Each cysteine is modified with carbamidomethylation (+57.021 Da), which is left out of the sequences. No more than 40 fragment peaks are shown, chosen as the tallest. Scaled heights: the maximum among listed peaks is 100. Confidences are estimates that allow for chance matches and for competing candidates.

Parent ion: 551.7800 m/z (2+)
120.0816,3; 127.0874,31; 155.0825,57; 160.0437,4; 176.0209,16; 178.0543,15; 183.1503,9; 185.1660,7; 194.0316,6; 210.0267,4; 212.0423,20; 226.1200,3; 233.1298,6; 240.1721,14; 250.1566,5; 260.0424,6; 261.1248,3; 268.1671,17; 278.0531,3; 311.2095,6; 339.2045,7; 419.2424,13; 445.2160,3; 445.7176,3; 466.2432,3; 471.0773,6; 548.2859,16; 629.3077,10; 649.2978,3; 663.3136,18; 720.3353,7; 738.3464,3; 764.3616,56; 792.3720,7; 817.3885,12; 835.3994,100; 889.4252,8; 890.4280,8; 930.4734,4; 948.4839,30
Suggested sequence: GPIATDEFRP
ID confidence: 99%
Other contenders: none
Calculated monoisotopic mass: 1101.5455 Da
Precursor error: -0.0 ppm
Matched intensity: 70%
Cleavages seen: 6 of 9
Precursor neutral mass: 1101.545 Da
Cleavage: one end was not made by the enzyme
Residues whose order the peaks leave open: G1-P2, F8-P10
Identified fragments:
m/z 120.08: F immonium
m/z 127.09: a2+
m/z 155.08: b2+
m/z 240.17: a3+
m/z 250.16: b3-H2O+
m/z 268.17: b3+
m/z 311.21: a4+
m/z 339.20: b4+
m/z 419.24: y3+
m/z 548.29: y4+
m/z 663.31: y5+
m/z 764.36: y6+
m/z 817.39: y7-H2O+
m/z 835.40: y7+
m/z 930.47: y8-H2O+
m/z 948.48: y8+

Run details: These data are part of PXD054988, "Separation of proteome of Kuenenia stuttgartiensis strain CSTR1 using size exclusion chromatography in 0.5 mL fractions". The sample was taken from Candidatus Kuenenia stuttgartensis. Sample conditions: run type: fraction series; strain: CSTR1; material: cell extract; extract: size exclusion fraction F17 (0.5 mL); fraction: F17. The protease used was trypsin. Peptides were fragmented with HCD and the spectra were recorded on Orbitrap Fusion.